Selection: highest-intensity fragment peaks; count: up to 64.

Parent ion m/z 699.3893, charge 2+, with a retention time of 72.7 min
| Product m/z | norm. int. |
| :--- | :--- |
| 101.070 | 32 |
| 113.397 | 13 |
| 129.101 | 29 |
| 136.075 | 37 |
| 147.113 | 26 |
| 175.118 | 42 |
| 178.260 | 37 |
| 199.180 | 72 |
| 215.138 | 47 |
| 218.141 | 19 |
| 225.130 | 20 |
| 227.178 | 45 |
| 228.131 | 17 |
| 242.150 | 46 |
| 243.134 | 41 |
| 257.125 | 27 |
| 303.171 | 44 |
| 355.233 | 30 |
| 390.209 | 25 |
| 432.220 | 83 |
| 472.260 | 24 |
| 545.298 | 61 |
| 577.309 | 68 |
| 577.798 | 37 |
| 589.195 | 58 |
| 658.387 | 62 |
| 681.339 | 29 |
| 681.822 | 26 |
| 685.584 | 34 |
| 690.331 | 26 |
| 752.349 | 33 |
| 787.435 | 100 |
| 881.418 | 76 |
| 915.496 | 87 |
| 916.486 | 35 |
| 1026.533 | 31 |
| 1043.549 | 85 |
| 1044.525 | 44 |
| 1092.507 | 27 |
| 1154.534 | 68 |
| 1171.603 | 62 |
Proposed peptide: LLQQQELIEQR
Estimated confidence: firm
PTMs: none; Elemental formula: C60H104N18O20; Calculated monoisotopic mass: 1396.7674 Da; Precursor mass error: -2.4 ppm; Explained intensity: 59%; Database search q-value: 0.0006
Interpreted peaks: {"101.070": "imm. Q", "175.118": "y1+", "199.180": "a2+", "215.138": "internal-EL-CO", "227.178": "b2+", "242.150": "internal-LQ", "243.134": "internal-EL", "257.125": "internal-QQ", "355.233": "b3+", "432.220": "y3+", "545.298": "y4+", "577.309": "y9-H2O++", "577.798": "y9-NH3++", "658.387": "y5+", "787.435": "y6+", "915.496": "y7+", "1026.533": "y8-NH3+", "1043.549": "y8+", "1171.603": "y9+"}

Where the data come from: Experimental condition: organism: Saccharomyces cerevisiae. The digesting enzyme was trypsin. MS/MS fragmentation: HCD.